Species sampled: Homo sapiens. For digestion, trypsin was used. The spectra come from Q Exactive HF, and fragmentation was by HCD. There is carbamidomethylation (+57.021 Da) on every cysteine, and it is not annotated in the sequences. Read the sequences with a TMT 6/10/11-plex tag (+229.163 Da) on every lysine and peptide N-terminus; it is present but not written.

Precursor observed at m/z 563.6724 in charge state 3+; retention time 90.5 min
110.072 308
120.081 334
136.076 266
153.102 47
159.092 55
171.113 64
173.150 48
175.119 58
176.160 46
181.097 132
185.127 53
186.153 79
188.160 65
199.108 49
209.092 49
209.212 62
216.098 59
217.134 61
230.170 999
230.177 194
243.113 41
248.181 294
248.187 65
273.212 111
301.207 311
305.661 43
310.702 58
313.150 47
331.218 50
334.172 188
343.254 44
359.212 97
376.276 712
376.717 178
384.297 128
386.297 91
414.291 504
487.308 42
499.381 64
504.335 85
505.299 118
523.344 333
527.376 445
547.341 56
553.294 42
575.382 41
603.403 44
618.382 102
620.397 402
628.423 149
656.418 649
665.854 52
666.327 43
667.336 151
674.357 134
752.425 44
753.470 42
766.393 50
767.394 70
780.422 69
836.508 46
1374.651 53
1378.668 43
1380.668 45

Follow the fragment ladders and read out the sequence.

Neutral precursor mass: 1687.995 Da, from m/z 563.6724 at charge 3+.

y ions: C-terminus first, starting mass water plus a proton (19.018):
y1 376.276: +357.258 = K(+229.16)
y2 523.344: +147.068 = F
y3 620.397: +97.053 = P
Spacing between the final y ion and MH+: 1068.61 = a gap of unknown composition

b series from the N-terminal end, starting value H+ (1.007):
b1 301.207: +300.200 = A with the terminal +229.16
b2 414.291: +113.084 = L/I
b3 527.376: +113.085 = L/I
b4 656.418: +129.042 = E
b5 753.470: +97.052 = P

Given the precursor mass, the b ion at 753.470 and the y ion at 620.397 break bonds that are 316.14 apart: a gap consistent with C(+57.02) + R

Sequence with mass gaps: ALLEP{316.14}PFK. L is written for L/I.

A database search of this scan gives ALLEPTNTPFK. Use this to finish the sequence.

Gap 316.14 -> TNT (316.138)
The whole peptide comes to 1687.991 Da, against 1687.995 measured.

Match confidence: 0.99
Fragment matches: 120.081 [imm F], 171.113 [int PT-CO], 181.097 [int PT-H2O], 199.108 [int PT], 216.098 [int TN], 230.170 [whole tag], 273.212 [a1], 301.207 [b1], 310.702 [y3^2], 313.150 [int PTN], 376.276 [y1], 386.297 [a2], 414.291 [b2], 499.381 [a3], 523.344 [y2], 527.376 [b3], 620.397 [y3], 628.423 [a4], 656.418 [b4], 753.470 [b5], 836.508 [b6-H2O]